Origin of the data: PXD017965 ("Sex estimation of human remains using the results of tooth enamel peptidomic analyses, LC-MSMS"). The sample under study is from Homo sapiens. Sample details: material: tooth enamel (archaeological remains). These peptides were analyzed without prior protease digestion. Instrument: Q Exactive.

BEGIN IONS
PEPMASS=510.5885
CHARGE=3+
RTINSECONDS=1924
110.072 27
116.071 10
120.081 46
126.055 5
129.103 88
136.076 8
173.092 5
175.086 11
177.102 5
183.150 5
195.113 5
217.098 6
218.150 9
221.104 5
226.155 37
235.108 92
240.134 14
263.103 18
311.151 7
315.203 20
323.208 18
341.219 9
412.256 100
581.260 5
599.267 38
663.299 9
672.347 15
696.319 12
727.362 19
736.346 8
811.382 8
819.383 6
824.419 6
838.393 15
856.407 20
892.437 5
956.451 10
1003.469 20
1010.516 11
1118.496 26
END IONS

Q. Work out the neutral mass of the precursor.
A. 1528.744 Da, i.e. (m/z − 1.00728) × 3.

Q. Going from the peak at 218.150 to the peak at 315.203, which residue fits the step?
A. A difference of 97.053 is observed; it matches proline (P), residue mass 97.053.

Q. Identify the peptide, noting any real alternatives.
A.
1) DFEKPKEEDPPKA, probability 99%

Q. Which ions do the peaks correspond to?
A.
y4: 412.256
a2: 235.108
Imm-F: 120.081
PKEED internal: 599.267
KP internal: 226.155
b9: 1118.496
b8: 1003.469
y3: 315.203
PPK internal: 323.208
b2: 263.103
PKEEDP internal: 696.319
y9: 1010.516
y2: 218.150
PP internal: 195.113